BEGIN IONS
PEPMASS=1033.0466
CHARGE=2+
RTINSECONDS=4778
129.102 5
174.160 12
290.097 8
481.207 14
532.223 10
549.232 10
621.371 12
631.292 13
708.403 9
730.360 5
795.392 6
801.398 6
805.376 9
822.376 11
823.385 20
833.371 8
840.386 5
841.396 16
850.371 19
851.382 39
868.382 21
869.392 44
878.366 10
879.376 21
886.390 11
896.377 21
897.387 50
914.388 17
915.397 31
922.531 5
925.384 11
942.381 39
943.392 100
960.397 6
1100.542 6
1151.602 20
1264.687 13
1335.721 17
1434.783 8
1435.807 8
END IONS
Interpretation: SSDIEVVAINDLTSPALLAH
How sure: 90%
Mods: none
Measured neutral mass: 2064.079 Da
Annotation: 621.371 y6 | 708.403 y7 | 922.531 y9 | 1151.602 y11 | 1264.687 y12 | 1335.721 y13 | 1434.783 y14 | 290.097 b3 | 532.223 b5 | 631.292 b6 | 730.360 b7 | 801.398 b8

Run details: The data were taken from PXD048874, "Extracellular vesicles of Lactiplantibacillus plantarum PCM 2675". EVs from cells on MRS agar by differential centrifugation; 20 µg protein in SDS Tris buffer, sonicated, TCA precipitated, Trypsin/Lys-C digested; nanoLC (UltiMate 3000) with Q Exactive HF, data-dependent MS/MS. Sample details: organism: Lactiplantibacillus plantarum; strain: PCM 2675; material: extracellular vesicles; medium: MRS agar. Proteins were proteolysed with trypsin. Note that the instrument was Q Exactive HF.